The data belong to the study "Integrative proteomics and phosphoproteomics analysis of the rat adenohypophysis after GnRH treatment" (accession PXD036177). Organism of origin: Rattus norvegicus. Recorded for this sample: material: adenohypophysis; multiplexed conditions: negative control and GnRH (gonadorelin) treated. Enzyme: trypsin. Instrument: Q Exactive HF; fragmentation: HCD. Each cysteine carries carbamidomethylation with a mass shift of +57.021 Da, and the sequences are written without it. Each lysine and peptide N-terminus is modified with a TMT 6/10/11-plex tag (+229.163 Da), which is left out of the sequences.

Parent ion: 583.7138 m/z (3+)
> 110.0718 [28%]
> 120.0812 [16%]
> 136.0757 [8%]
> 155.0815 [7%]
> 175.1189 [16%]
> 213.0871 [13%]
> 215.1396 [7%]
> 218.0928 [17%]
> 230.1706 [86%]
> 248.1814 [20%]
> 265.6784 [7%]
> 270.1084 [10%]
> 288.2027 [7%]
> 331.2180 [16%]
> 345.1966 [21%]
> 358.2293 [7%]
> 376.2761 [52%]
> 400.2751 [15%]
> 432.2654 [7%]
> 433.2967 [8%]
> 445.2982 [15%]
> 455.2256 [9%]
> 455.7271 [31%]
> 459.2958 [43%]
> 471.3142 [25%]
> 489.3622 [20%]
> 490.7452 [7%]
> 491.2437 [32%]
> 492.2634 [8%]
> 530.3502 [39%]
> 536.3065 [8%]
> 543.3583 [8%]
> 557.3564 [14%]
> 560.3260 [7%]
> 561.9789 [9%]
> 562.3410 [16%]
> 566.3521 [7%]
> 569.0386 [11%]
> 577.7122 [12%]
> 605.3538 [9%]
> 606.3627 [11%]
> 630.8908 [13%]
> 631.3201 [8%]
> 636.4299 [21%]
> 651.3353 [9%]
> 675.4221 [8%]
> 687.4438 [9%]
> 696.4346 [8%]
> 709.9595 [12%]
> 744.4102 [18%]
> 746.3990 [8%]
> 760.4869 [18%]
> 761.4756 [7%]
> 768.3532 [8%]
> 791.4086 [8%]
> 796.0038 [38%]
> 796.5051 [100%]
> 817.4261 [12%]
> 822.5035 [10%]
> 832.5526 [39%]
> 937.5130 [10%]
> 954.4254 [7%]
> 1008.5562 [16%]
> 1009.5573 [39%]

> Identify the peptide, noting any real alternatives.
TTQKPVFLK - confident, 99%

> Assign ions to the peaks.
{"imm(F)": 120.0812, "intact tag": 230.1706, "b1": 331.2180, "y1": 376.2761, "b2": 432.2654, "b4^2": 459.2958, "y2": 489.3622, "b6^2": 557.3564, "b3": 560.3260, "prec-H2O^3": 577.7122, "b7^2": 630.8908, "y3": 636.4299, "y8^2": 709.9595, "y5": 832.5526}

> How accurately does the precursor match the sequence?
Error +1.5 ppm vs. calculated m/z 583.7129.